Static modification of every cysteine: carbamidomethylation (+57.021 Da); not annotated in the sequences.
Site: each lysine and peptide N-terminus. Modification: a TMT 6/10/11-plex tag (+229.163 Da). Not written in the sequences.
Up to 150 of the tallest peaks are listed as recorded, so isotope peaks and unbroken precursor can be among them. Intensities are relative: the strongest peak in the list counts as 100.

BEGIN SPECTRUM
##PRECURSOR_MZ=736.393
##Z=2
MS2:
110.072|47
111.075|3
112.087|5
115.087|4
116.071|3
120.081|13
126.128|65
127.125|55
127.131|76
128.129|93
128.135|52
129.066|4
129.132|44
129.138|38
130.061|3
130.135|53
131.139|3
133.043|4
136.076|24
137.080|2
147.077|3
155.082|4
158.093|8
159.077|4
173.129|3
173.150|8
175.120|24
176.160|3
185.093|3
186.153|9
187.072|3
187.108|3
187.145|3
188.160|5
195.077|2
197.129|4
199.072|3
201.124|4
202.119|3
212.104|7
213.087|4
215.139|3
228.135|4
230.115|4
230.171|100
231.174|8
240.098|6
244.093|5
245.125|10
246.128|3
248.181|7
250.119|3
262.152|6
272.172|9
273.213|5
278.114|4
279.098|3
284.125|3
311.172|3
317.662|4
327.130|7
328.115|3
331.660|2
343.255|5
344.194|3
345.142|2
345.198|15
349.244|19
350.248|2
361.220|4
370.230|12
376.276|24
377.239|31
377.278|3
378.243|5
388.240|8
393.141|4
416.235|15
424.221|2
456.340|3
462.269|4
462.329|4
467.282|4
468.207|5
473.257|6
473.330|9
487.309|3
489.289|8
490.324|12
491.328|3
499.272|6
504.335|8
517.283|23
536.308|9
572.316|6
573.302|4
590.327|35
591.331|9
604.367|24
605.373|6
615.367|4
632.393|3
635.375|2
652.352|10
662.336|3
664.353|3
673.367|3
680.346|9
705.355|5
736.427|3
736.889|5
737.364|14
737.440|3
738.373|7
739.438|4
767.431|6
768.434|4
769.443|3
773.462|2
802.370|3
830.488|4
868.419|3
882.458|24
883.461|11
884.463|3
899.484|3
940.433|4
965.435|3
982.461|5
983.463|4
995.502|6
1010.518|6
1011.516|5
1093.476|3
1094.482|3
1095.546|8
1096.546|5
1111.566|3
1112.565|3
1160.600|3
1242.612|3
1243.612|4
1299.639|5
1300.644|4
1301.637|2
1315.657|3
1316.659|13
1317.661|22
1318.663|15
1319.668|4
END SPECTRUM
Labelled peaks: y(1) at 175.120, y(2) at 262.152, y(3) at 361.220, y(4) at 462.269, y(5) at 590.327, y(6) at 705.355, y(7) at 868.419, y(8) at 982.461, y(9) at 1095.546, b(1) at 377.239, b(2) at 490.324, b(3) at 604.367, b(4) at 767.431, b(5) at 882.458, b(6) at 1010.518, b(7) at 1111.566, y(1)-NH3 at 158.093, y(2)-NH3 at 245.125, y(3)-NH3 at 344.194, y(5)-H2O at 572.316, y(5)-NH3 at 573.302, y(8)-NH3 at 965.435, a(1) at 349.244, a(2) at 462.329, a(4) at 739.438, int(N[+0.9840]QT-H2O) at 327.130, int(N[+0.9840]QT) at 345.142, int(NYN[+0.9840]) at 393.141, imm. R-NH3 at 112.087, imm. F at 120.081, imm. Y at 136.076, intact tag at 230.171, reporter at 126.128, reporter at 127.125, reporter at 127.131, reporter at 128.129, reporter at 128.135, reporter at 129.132, reporter at 129.138, reporter at 130.135, reporter at 131.139, imm. Y isotope at 137.080, intact tag isotope at 231.174, y(2)-NH3 isotope at 246.128, a(1) isotope at 350.248, b(1) isotope at 378.243, b(2) isotope at 491.328, y(5) isotope at 591.331, b(3) isotope at 605.373, b(4) isotope at 768.434, b(4) 2nd isotope at 769.443, b(5) isotope at 883.461, b(5) 2nd isotope at 884.463, y(8) isotope at 983.463, b(6) isotope at 1011.516, y(9) isotope at 1096.546, b(7) isotope at 1112.565
Interpretation: FINYN[+0.9840]QTVSR
Estimated confidence: very strong
Other contenders: none in contention
Modified residues: deamidation on N5 | Calculated mass: 1470.7670 Da | Protein: ER membrane protein complex subunit 1 (Emc1, Q8C7X2) | Position in protein: 913-922 | Residues the ladder does not order: none

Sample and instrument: The sample was sourced from Mus musculus. Recorded for this sample: strain: C57BL/6J; material: pancreatic islets.